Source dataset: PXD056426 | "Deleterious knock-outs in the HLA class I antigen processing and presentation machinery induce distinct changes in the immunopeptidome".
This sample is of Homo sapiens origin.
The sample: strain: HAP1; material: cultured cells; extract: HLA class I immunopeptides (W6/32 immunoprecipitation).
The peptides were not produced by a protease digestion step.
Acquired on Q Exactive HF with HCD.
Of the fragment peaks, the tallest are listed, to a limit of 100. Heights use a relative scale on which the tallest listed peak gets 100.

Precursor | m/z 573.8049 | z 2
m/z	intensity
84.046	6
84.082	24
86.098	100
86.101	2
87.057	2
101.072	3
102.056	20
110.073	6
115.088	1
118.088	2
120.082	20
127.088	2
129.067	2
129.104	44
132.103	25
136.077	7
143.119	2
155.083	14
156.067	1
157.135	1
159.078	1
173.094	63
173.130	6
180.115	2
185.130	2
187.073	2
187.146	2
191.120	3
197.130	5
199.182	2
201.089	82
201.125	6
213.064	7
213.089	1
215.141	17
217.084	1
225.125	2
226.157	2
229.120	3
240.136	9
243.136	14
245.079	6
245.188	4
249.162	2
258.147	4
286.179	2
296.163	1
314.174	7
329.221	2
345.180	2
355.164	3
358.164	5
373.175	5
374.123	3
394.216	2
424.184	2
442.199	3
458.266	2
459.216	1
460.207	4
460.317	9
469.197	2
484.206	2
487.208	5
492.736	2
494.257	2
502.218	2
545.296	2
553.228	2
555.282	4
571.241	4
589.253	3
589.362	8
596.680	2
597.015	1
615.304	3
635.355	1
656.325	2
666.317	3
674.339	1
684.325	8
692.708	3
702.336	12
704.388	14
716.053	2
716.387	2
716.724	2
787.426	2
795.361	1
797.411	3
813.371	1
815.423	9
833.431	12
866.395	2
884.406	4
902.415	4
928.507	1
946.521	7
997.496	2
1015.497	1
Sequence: AELEDEKSLL (confidence 0.99)
Elemental formula: C49H83N11O20; Error: +11.9 ppm; Backbone bonds with an ion: 7 of 9; Protein: Neuronal pentraxin-2 (NPTX2, P47972); Protein positions: 178-187
Peak labels: E-H2O immonium at 84.046 | K-NH3 immonium at 84.082 | L/I immonium at 86.098 | E immonium at 102.056 | y1 at 132.103 | a2 at 173.094 | internal-SL-CO at 173.130 | b2 at 201.089 | internal-SL at 201.125 | internal-EL-CO at 215.141 | internal-ED-CO at 217.084 | internal-EL-H2O at 225.125 | internal-EK-H2O at 240.136 | internal-EL at 243.136 | internal-ED at 245.079 | y2 at 245.188 | internal-EK at 258.147 | a3 at 286.179 | b3-H2O at 296.163 | b3 at 314.174 | internal-KSL at 329.221 | internal-EKS at 345.180 | internal-DEK-H2O at 355.164 | internal-LED at 358.164 | internal-DEK at 373.175 | internal-EDE at 374.123 | internal-EKSL at 458.266 | internal-DEKS at 460.207 | y4 at 460.317 | internal-ELED at 487.208 | internal-EDEK at 502.218 | y5 at 589.362 | y6 at 704.388 | y7-H2O at 815.423 | y7 at 833.431 | b8-H2O at 884.406 | b8 at 902.415 | y8-H2O at 928.507 | y8 at 946.521 | b9-H2O at 997.496 | b9 at 1015.497